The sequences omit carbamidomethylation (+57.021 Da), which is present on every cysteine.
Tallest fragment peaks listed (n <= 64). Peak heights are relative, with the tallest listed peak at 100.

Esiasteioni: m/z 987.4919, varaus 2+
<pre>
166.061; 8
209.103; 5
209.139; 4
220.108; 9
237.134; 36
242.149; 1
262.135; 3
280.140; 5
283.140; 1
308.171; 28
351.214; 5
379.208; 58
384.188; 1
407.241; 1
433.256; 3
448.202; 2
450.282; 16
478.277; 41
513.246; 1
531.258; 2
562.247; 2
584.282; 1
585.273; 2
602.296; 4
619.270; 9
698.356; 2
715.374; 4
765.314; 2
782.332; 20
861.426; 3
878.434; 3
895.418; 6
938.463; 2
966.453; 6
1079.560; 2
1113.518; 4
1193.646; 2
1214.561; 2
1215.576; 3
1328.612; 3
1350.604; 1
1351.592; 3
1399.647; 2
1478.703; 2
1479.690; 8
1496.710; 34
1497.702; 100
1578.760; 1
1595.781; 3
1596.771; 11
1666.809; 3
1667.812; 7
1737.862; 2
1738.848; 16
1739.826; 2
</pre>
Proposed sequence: VHAAVPANTFAIYGNGEDK
ID confidence: 0.99
Modified residues: none | Elemental formula: C88H132N24O28 | Share of listed intensity explained: 64% | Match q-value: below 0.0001 | Protein match: Nascent polypeptide-associated complex subunit beta (SMACR_02877, A0A8S8ZTW5) | Protein positions: 81-99 | Species: Sordaria macrospora | Observed mass: 1972.969 Da | Order taken from the database: V1-H2, G16-K19
Assignments: 209.103 internal HA; 209.139 a2; 237.134 b2; 242.149 internal AAV; 280.140 internal HAA; 283.140 internal PAN; 308.171 b3; 351.214 a4; 379.208 b4; 384.188 internal PANT; 448.202 y4; 450.282 a5; 478.277 b5; 531.258 internal PANTF; 562.247 y5; 602.296 internal PANTFA; 619.270 y6; 698.356 b14-NH3^2+; 765.314 y7-NH3; 782.332 y7; 895.418 y8; 966.453 y9; 1079.560 b11; 1113.518 y10; 1214.561 y11; 1328.612 y12; 1399.647 y13; 1478.703 y14-H2O; 1479.690 y14-NH3; 1496.710 y14; 1578.760 y15-NH3; 1595.781 y15; 1666.809 y16; 1737.862 y17

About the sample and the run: Species of origin: Sordaria macrospora. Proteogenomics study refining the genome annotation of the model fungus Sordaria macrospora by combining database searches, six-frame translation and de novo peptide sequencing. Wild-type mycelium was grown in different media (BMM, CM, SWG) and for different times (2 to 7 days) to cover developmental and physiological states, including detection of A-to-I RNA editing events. Mycelium ground in liquid nitrogen, buffer extraction, ethanol precipitation, trypsin or GluC digestion; fractionated peptides on Ultimate 3000 nanoLC with Q Exactive HF, or unfractionated on Orbitrap Fusion Lumos for label-free quantification and PRM; PEAKS searches. Experimental condition: strain: R19027 (wild type); genotype: wild type; genome: PRJNA391581; material: mycelium; time: 7 days; medium: BMM liquid medium; method: trypsin digestion, pH 8. Peptides were produced with trypsin as the protease.